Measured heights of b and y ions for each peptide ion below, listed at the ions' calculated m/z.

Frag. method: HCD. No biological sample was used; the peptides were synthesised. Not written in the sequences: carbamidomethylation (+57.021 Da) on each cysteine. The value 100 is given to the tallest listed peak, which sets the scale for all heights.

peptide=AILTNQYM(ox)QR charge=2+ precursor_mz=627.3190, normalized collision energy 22
175.119 5 y1
185.128 42 b2
298.213 25 b3
303.178 8 y2
399.260 16 b4
428.193 7 y6(2+)
450.213 14 y3
478.716 23 y7(2+)
513.303 4 b5
535.258 100 y8(2+)
591.800 5 y9(2+)
613.276 29 y4
641.362 6 b6
741.335 15 y5
804.425 2 b7
855.378 32 y6
951.460 2 b8
956.425 43 y7
1069.510 24 y8
1079.519 1 b9

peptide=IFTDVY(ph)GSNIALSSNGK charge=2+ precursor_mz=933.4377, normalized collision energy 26
204.134 6 y2
261.160 44 b2
318.177 10 y3
362.207 13 b3
405.209 29 y4
477.234 29 b4
492.241 89 y5
576.303 12 b5
605.325 32 y6
676.362 79 y7
695.324 24 y13(2+)
789.446 13 y8
803.361 49 y15(2+)
819.332 11 b6
876.896 16 y16(2+)
903.489 12 y9
990.521 15 y10
1047.543 88 y11
1290.573 100 y12
1374.634 13 b12
1389.641 28 y13
1504.668 15 y14

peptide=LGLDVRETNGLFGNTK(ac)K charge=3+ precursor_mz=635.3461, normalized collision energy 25
147.113 4 y1
171.113 13 b2
284.197 4 b3
317.218 4 y2
368.703 33 y6(2+)
399.224 5 b4
418.266 4 y3
425.245 4 y7(2+)
442.745 1 b8(2+)
453.756 1 y8(2+)
498.292 1 b5
499.767 4 b9(2+)
510.777 2 y9(2+)
528.278 21 b10(2+)
532.309 9 y4
584.820 13 b11(2+)
589.330 62 y5
658.354 14 b12(2+)
703.873 7 y12(2+)
736.399 100 y6
753.407 19 y13(2+)
783.436 2 b7
810.921 35 y14(2+)
849.483 4 y7
867.463 30 y15(2+)
884.484 3 b8
895.973 50 y16(2+)
906.504 7 y8
998.527 5 b9
1020.547 3 y9
1055.548 28 b10
1168.632 16 b11

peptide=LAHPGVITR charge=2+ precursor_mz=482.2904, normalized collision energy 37
175.119 8 y1
185.128 1 b2
276.167 2 y2
321.700 8 y6(2+)
322.187 18 b3
389.251 2 y3
390.230 4 y7(2+)
488.319 3 y4
545.341 13 y5
642.393 100 y6
779.452 3 y7

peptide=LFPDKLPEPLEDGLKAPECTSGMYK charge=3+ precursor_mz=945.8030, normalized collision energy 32
147.113 12 y1
261.160 18 b2
310.176 19 y2
358.213 2 b3
441.217 4 y3
498.238 9 y4
536.726 7 y9(2+)
572.244 2 y10(2+)
585.270 7 y5
601.334 8 b5
636.292 7 y11(2+)
686.318 5 y6
714.419 21 b6
721.344 7 y13(2+)
778.858 3 y14(2+)
843.379 3 y15(2+)
846.348 9 y7
882.483 4 b16(2+)
948.448 50 y17(2+)
975.391 3 y8
1012.969 5 y18(2+)
1037.567 2 b9
1061.495 100 y19(2+)
1072.444 66 y9
1118.037 17 y20(2+)
1143.481 36 y10
1182.085 5 y21(2+)
1239.598 3 y22(2+)
1271.576 14 y11
1288.125 14 y23(2+)
1384.660 1 y12
1441.681 10 y13
1556.708 5 y14
1685.751 2 y15
1895.888 3 y17

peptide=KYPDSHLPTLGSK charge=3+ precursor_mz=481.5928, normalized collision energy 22
147.113 2 y1
291.166 3 y3
292.166 11 b2
301.679 18 y6(2+)
358.221 6 y7(2+)
364.672 44 b6(2+)
404.250 1 y4
421.214 58 b7(2+)
426.751 1 y8(2+)
470.267 76 y9(2+)
504.245 25 b4
527.780 1 y10(2+)
576.306 100 y11(2+)
576.806 29 b10(2+)
602.351 94 y6
605.317 2 b11(2+)
648.833 5 b12(2+)
657.838 57 y12(2+)
715.435 14 y7
728.336 23 b6
841.420 7 b7

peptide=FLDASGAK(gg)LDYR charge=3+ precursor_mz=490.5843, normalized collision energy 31
175.119 15 y1
261.160 30 b2
283.650 1 y4(2+)
338.182 71 y2
376.187 14 b3
404.719 25 y5(2+)
440.238 19 y6(2+)
447.224 4 b4
453.209 60 y3
468.749 26 y7(2+)
512.265 60 y8(2+)
547.783 21 y9(2+)
566.293 100 y4
591.277 2 b6
605.297 47 y10(2+)
661.839 16 y11(2+)
808.431 39 y5
879.468 18 y6
936.490 37 y7
1023.522 27 y8
1094.559 5 y9
1209.586 2 y10

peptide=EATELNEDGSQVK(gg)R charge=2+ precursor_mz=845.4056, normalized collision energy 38
175.119 34 y1
201.087 24 b2
302.135 16 b3
417.257 22 y2
431.177 11 b4
516.325 16 y3
644.384 17 y4
731.416 12 y5
788.437 100 y6
903.464 62 y7
1032.507 52 y8
1146.550 96 y9
1259.634 35 y10
1388.676 12 y11

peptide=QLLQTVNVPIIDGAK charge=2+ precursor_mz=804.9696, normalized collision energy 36
147.113 9 y1
218.150 3 y2
242.150 46 b2
275.171 29 y3
355.234 27 b3
390.198 27 y4
483.293 2 b4
503.282 29 y5
584.340 1 b5
616.366 3 y6
713.419 100 y7
812.488 12 y8
926.531 18 y9
1025.599 10 y10
1126.647 13 y11
1254.705 3 y12
1367.789 3 y13

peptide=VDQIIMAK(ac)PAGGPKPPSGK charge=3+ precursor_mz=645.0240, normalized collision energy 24
147.113 1 y1
215.103 5 b2
343.161 32 b3
456.245 18 b4
485.272 5 y5
496.780 22 y11(2+)
569.329 8 b5
581.833 20 y12(2+)
617.351 29 y13(2+)
682.871 80 y14(2+)
700.370 3 b6
710.420 2 y7
739.413 100 y15(2+)
795.955 31 y16(2+)
824.462 3 y9
859.985 6 y17(2+)
917.498 6 y18(2+)
992.552 27 y11

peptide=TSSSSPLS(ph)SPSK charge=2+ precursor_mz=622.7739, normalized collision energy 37
147.113 48 y1
189.087 100 b2
234.145 26 y2
276.119 8 b3
331.198 85 y3
398.186 37 y7(2+)
418.230 44 y4
441.702 13 y8(2+)
585.228 15 y5
795.365 36 y7
1056.461 16 y10

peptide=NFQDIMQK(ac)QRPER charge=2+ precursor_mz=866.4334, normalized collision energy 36
175.119 43 y1
262.119 26 b2
390.177 11 b3
401.214 49 y3
505.204 23 b4
557.793 3 y8(2+)
614.335 100 y9(2+)
618.288 4 b5
671.848 5 y10(2+)
735.878 5 y11(2+)
809.412 10 y12(2+)

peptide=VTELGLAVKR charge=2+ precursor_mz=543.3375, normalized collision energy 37
175.119 31 y1
201.123 18 b2
303.214 7 y2
322.216 5 y6(2+)
330.166 8 b3
378.758 13 y7(2+)
402.282 10 y3
443.279 3 y8(2+)
456.282 2 b9(2+)
473.319 27 y4
493.803 11 y9(2+)
586.404 15 y5
643.425 100 y6
756.509 57 y7
885.552 54 y8
986.599 20 y9

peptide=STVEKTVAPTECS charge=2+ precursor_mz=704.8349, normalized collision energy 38
106.050 7 y1
189.087 22 b2
266.081 100 y2
288.155 10 b3
395.123 9 y3
417.198 17 b4
496.171 4 y4
545.293 10 b5
593.224 44 y5
646.341 20 b6
664.261 12 y6
745.409 9 b7
816.446 23 b8
992.472 2 y9
1014.547 2 b10
1121.514 2 y10
1143.589 2 b11